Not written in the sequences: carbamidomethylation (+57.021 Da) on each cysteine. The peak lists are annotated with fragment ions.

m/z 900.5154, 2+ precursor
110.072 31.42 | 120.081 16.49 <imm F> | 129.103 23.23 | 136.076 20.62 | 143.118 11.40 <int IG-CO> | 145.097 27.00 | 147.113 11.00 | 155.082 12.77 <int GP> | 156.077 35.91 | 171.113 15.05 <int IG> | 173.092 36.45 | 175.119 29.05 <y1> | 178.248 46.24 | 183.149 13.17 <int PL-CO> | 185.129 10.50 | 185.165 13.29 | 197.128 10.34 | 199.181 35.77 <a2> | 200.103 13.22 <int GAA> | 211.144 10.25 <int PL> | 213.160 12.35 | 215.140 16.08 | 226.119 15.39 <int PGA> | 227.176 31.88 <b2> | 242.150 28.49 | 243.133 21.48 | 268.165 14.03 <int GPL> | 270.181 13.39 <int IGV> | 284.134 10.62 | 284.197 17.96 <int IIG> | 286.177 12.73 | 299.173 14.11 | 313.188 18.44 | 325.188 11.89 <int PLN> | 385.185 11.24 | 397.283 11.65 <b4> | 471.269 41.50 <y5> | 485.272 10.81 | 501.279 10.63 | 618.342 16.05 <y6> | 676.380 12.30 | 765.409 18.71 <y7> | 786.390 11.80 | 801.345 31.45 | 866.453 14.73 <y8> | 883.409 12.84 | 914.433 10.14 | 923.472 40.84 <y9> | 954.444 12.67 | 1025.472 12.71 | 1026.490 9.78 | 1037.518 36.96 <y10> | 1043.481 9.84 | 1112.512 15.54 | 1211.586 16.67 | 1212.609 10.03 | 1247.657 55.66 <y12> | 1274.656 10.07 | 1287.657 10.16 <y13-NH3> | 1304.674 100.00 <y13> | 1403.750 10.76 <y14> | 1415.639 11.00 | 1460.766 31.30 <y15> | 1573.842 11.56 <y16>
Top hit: LIIGVGPLNGTFFPGAAR
Assignment confidence: 0.99
Molecular formula: C85H134N22O21 | Monoisotopic mass: 1799.0094 Da | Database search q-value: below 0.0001 | Stretches of unproven order: P7-L8, P14-A17

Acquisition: Taxon: Moorella thermoacetica ATCC 39073. Enzyme: trypsin. Instrument used: Orbitrap Fusion Lumos. Fragmentation used: HCD.